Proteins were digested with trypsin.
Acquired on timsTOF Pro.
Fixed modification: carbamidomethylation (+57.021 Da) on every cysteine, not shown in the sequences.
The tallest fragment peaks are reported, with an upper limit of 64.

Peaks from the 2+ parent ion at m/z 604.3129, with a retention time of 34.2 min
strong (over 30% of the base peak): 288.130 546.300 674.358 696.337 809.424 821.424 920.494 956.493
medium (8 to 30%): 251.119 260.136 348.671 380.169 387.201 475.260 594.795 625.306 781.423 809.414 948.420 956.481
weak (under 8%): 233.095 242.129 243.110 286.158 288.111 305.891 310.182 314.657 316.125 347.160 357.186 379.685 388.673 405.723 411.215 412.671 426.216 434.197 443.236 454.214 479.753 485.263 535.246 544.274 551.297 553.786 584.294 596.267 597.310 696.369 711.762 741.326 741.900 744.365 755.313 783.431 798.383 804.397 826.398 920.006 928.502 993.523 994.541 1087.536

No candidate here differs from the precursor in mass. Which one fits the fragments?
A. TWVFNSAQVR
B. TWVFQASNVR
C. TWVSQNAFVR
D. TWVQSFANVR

B
The matched b and y ions number 7 for A, 9 for B, 6 for C and 6 for D.

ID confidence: confident, 99%
Peak labels:
475.260 → y4
546.300 → y5
674.358 → y6
821.424 → y7
411.215 → y7^2
920.494 → y8
553.786 → y9^2
288.130 → b2
387.201 → b3
804.397 → y7-NH3
260.136 → a2